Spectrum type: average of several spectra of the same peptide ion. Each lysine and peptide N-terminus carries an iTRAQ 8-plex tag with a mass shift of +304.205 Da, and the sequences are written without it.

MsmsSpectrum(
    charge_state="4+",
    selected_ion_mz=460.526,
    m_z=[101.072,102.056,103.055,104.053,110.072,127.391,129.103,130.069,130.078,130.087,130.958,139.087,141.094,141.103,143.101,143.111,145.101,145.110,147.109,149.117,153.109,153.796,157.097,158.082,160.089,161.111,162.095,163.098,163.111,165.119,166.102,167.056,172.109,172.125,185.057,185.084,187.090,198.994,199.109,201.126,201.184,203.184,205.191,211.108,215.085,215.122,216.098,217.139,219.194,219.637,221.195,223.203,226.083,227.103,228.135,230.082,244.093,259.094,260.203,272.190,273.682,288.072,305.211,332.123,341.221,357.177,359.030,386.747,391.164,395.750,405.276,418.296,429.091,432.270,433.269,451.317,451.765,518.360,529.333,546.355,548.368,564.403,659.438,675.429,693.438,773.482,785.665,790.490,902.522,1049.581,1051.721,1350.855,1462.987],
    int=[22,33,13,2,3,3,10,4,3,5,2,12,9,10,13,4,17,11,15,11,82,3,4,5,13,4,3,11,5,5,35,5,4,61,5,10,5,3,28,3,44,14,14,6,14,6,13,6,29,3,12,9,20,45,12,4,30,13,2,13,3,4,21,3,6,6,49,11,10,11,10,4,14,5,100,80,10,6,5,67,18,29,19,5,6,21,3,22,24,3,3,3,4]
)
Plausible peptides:
1. QLLNEFPELK | 0.99
PTMs: only the fixed ones
Formula: C71[13C]14H139N19[15N]2O23
Calculated monoisotopic mass: 1838.0763 Da
Intensity explained: 37%
Protein match: Fe/S biogenesis protein NfuA (nfuA, P63020)
Protein's organism: Escherichia coli
Peak identities:
451.317,y1
564.403,y2
693.438,y3
790.490,y4
395.750,y4++
433.269,b1
546.355,b2
659.438,b3
773.482,b4
902.522,b5
1049.581,b6
675.429,y3-H2O
386.747,y4-H2O++
529.333,b2-NH3
405.276,a1
518.360,a2
341.221,int. LLN
357.177,int. LNE
391.164,int. NEF
101.072,Imm-Q
102.056,Imm-E
305.211,cleaved tag

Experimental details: This sample is of Escherichia coli origin. Acquired with HCD fragmentation.